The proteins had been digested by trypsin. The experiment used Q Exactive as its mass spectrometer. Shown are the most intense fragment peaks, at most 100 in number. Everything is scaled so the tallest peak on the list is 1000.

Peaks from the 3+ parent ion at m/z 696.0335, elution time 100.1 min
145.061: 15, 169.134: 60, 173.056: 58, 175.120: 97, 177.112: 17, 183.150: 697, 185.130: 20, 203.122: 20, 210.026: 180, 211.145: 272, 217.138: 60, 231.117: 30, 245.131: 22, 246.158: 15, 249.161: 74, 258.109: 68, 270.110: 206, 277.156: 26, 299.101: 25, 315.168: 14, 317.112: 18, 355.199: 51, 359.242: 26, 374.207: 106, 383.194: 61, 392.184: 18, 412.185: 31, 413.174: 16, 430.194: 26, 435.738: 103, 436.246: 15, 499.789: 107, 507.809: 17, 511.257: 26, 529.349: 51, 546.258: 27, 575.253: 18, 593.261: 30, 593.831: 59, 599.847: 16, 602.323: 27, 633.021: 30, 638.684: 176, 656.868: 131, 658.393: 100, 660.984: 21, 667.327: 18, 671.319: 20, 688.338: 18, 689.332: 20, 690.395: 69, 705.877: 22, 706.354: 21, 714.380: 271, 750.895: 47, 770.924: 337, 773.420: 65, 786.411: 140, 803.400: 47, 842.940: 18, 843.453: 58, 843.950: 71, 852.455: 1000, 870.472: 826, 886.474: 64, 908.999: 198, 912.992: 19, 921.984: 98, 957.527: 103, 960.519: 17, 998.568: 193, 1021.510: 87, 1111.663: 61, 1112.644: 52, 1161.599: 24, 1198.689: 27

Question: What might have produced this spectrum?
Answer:
1. GDPIYLDNSIKPDEAVLAR (prob. 99%)

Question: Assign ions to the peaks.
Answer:
852.455,y15(2+)
870.472,y8
183.150,PI-CO internal
770.924,y14(2+)
211.145,PI internal
714.380,y13(2+)
270.110,b3
908.999,y16(2+)
998.568,y9
638.684,y17(3+)
656.868,y12(2+)
499.789,y9(2+)
374.207,PIY internal
957.527,y17(2+)
435.738,y8(2+)
658.393,y6
175.120,y1
249.161,IY-CO internal
843.950,y15-NH3(2+)
773.420,y7
383.194,b4
1111.663,y10
843.453,y15-H2O(2+)
173.056,b2
529.349,y5
355.199,a4
546.258,b5
602.323,PIYLD internal
1198.689,y11
430.194,LDNS internal
277.156,IY internal
359.242,y3
299.101,DNS-H2O internal
185.130,LA internal
392.184,YLD internal
317.112,DNS internal
599.847,y11(2+)
145.061,a2
246.158,y2
315.168,NSI internal